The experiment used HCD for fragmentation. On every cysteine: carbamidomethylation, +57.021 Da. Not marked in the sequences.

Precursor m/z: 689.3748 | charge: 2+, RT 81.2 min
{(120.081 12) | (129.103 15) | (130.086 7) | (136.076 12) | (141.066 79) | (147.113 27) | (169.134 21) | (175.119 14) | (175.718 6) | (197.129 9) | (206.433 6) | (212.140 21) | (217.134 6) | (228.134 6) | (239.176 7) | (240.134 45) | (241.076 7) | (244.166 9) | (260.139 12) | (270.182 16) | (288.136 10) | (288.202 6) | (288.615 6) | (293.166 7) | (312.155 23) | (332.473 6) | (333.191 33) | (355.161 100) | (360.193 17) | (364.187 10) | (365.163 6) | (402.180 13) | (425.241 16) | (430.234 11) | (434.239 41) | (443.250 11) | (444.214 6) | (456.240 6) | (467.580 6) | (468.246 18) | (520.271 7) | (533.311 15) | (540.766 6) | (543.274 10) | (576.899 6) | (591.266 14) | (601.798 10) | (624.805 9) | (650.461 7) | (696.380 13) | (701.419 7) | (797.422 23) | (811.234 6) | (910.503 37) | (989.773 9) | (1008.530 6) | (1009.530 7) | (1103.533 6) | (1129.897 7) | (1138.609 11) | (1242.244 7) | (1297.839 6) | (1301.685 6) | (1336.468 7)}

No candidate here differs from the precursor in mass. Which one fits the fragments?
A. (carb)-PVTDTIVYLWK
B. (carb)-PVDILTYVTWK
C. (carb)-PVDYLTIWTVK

B fits best. For the b and y ions, the match counts are 5 for A, 12 for B and 6 for C.

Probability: 99%
Peak labels: b(3) (355.161); b(1) (141.066); b(2) (240.134); y(3) (434.239); y(7) (910.503); y(2) (333.191); y(1) (147.113); y(6) (797.422); a(2) (212.140); b(4) (468.246); y(1)-H2O (129.103); y(4) (533.311); y(5) (696.380); TW-CO internal (260.139); imm. Y (136.076); y(9) (1138.609); DILT internal (443.250); TW internal (288.136); TYV internal (364.187); y(1)-NH3 (130.086)